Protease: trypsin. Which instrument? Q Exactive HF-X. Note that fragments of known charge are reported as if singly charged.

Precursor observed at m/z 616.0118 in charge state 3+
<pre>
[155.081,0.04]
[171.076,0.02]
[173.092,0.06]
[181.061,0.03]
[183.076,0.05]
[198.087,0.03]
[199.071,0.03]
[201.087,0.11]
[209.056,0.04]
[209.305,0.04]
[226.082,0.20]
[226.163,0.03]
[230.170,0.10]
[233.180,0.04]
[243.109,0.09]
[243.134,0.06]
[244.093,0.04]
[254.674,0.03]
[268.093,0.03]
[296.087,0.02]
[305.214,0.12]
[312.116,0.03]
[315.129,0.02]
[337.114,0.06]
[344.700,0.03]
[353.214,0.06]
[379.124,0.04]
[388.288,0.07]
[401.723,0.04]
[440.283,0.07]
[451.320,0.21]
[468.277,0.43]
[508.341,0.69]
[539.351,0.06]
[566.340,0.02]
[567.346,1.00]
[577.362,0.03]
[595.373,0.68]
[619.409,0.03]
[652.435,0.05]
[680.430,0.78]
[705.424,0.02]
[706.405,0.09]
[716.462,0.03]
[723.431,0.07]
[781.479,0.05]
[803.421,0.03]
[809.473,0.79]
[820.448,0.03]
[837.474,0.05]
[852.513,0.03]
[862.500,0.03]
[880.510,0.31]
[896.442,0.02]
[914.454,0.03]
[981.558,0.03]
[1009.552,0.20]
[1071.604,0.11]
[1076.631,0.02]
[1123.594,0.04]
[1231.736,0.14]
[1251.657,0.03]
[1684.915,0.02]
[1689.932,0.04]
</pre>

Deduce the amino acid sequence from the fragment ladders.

The neutral mass of the precursor (m/z 616.0118, 3+) is 1845.014 Da.

y ladder, read from the C-terminal end, beginning with water plus a proton (19.018):
y1 451.320: +432.302 = K(+304.21)
y2 508.341: +57.021 = G
y3 595.373: +87.032 = S
y4 723.431: +128.058 = Q
y5 837.474: +114.043 = N
From the last y ion up to MH+: 1008.55 = a gap, left open

b-ion series, N-terminus onward, starting at 1.007 (a proton):
b1 468.277: +467.270 = Y with the terminal +304.21
b2 567.346: +99.069 = V
b3 680.430: +113.084 = L/I
b4 809.473: +129.043 = E
b5 880.510: +71.037 = A
b6 1009.552: +129.042 = E
b7 1123.594: +114.042 = N
b8 1251.657: +128.063 = Q
From the end of the b ladder to the whole peptide (MH+, less water): 576.35 = a gap, left open

Assigned peptide [TMTpro]-YVIEAENQSGK[TMTpro], theoretical mass 1845.013 Da. The mass differences alone cannot distinguish L from I.

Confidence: 99%
What each peak is:
m/z 567.346: b2
m/z 809.473: b4
m/z 680.430: b3
m/z 508.341: y2
m/z 595.373: y3
m/z 468.277: b1
m/z 880.510: b5
m/z 451.320: y1
m/z 226.082: internal EN-H2O
m/z 1009.552: b6
m/z 305.214: whole tag
m/z 201.087: internal EA
m/z 706.405: y4-NH3
m/z 243.109: internal NQ
m/z 723.431: y4
m/z 440.283: a1
m/z 243.134: internal IE
m/z 173.092: internal EA-CO
m/z 539.351: a2
m/z 353.214: y4-H2O^2
m/z 183.076: internal EA-H2O
m/z 837.474: y5
m/z 652.435: a3
m/z 781.479: a4
m/z 244.093: internal EN
m/z 1123.594: b7
m/z 577.362: y3-H2O
m/z 820.448: y5-NH3
m/z 1251.657: b8
m/z 981.558: a6
m/z 862.500: b5-H2O
m/z 226.163: y1^2
m/z 852.513: a5
m/z 254.674: y2^2
m/z 315.129: internal AEN
m/z 705.424: y4-H2O